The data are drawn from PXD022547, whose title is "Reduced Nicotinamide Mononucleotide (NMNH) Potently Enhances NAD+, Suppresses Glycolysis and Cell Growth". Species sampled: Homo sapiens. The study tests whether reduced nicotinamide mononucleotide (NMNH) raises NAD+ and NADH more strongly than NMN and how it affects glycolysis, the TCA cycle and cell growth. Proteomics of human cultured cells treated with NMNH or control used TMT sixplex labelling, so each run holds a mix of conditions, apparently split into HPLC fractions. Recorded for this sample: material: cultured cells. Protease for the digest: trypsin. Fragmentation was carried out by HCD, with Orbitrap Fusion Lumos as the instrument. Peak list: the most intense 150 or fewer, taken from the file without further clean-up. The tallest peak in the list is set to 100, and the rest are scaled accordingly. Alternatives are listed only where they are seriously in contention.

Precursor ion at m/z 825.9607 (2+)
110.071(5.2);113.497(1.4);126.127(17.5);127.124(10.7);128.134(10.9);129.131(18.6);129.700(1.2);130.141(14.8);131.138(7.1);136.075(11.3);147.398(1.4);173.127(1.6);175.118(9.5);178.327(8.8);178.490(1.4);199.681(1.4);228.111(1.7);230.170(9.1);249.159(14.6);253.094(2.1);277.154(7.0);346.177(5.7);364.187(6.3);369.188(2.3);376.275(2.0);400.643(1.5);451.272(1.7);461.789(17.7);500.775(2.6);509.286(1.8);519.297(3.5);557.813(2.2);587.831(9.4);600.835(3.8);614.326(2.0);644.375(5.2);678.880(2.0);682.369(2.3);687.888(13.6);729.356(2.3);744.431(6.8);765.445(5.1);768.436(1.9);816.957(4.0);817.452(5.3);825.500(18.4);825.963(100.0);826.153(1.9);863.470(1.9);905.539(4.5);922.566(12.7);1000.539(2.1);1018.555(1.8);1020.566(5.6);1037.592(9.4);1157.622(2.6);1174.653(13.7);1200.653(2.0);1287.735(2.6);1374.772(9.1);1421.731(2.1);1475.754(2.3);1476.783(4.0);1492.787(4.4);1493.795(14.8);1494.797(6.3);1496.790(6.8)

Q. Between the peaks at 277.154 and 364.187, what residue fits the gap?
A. Taking the difference yields 87.033, in agreement with serine (S), residue mass 87.032.

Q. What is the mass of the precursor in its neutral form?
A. 1649.907 Da, found by subtracting 1.00728 from the m/z and multiplying the difference by 2.

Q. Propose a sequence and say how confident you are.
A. YLSLHDNK(tmt)YIR
Reliability: 99%

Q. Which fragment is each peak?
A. 110.071 [imm. H]; 126.127 [reporter ion]; 127.124 [reporter ion]; 128.134 [reporter ion]; 129.131 [reporter ion]; 130.141 [reporter ion]; 131.138 [reporter ion]; 136.075 [imm. Y]; 175.118 [y1]; 230.170 [intact tag]; 249.159 [a2]; 253.094 [internal HD]; 277.154 [b2]; 346.177 [b3-H2O]; 364.187 [b3]; 451.272 [y3]; 461.789 [y5²⁺]; 519.297 [y6²⁺]; 587.831 [y7²⁺]; 600.835 [b8²⁺]; 614.326 [b5]; 644.375 [y8²⁺]; 678.880 [y9-H2O²⁺]; 682.369 [b9²⁺]; 687.888 [y9²⁺]; 729.356 [b6]; 744.431 [y10²⁺]; 816.957 [precursor-H2O²⁺]; 817.452 [precursor-NH3²⁺]; 825.963 [precursor²⁺]; 905.539 [y5-NH3]; 922.566 [y5]; 1020.566 [y6-NH3]; 1037.592 [y6]; 1157.622 [y7-NH3]; 1174.653 [y7]; 1200.653 [b8]; 1287.735 [y8]; 1374.772 [y9]; 1476.783 [b10]

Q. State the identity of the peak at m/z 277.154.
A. Peak at m/z 277.154, assigned b2: the first 2 residues (YL), charge 1+.

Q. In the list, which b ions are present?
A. b2, b3, b5, b6, b8, b9 and b10.

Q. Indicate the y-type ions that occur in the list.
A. y1, y3, y5, y6, y7, y8, y9 and y10.